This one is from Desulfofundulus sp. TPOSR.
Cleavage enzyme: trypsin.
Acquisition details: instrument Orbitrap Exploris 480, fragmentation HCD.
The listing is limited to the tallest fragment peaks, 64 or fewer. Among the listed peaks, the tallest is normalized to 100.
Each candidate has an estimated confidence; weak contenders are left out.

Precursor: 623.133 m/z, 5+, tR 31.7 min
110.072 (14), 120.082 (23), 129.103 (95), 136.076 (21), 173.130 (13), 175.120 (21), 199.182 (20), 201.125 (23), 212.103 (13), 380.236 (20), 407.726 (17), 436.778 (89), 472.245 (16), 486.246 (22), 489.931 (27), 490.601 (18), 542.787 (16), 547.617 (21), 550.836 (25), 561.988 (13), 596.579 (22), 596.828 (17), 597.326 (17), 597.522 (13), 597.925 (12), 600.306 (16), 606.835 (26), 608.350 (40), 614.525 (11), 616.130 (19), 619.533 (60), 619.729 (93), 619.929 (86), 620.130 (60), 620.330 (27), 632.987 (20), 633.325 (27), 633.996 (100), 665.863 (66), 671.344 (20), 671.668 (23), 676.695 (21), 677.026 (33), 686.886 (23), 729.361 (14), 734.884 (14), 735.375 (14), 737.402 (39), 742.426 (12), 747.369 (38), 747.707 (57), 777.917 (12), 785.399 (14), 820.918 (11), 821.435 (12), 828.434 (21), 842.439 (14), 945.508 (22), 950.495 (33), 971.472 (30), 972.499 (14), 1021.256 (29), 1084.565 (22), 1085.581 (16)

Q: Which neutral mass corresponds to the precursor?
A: The value is 3110.629 Da, the product of (m/z − 1.00728) and 5.

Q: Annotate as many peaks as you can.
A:
175.120  y1 +R
380.236  y6 2+
436.778  y7 2+ +I
550.836  y9 2+ +LD
608.350  y10 2+ +D
665.863  y11 2+ +D
489.931  y12 3+ +H
777.917  y13 2+ +S
828.434  y14 2+ +T
950.495  y16 2+ +PF
633.996  y16 3+
676.695  y17 3+ +K
597.326  y25 5+
600.306  b5
729.361  b6 +E
842.439  b7 +L
971.472  b8 +E
486.246  b8 2+
1084.565  b9 +I
542.787  b9 2+
606.835  b10 2+ +K
632.987  b16 3+
747.369  b19 3+ +DLD
619.533  precursor-H2O 5+
619.729  precursor-NH3 5+
110.072  imm H
120.082  imm F
597.522  y25 5+ isotope
619.929  precursor-NH3 5+ isotope
620.130  precursor-NH3 5+ 2nd isotope
620.330  precursor-NH3 5+ 3rd isotope
633.325  b16 3+ isotope
677.026  y17 3+ isotope
747.707  b19 3+ isotope

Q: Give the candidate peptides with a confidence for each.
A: ERAKDELEIKPFTSHDDLDIPAFLRR (confidence 99%)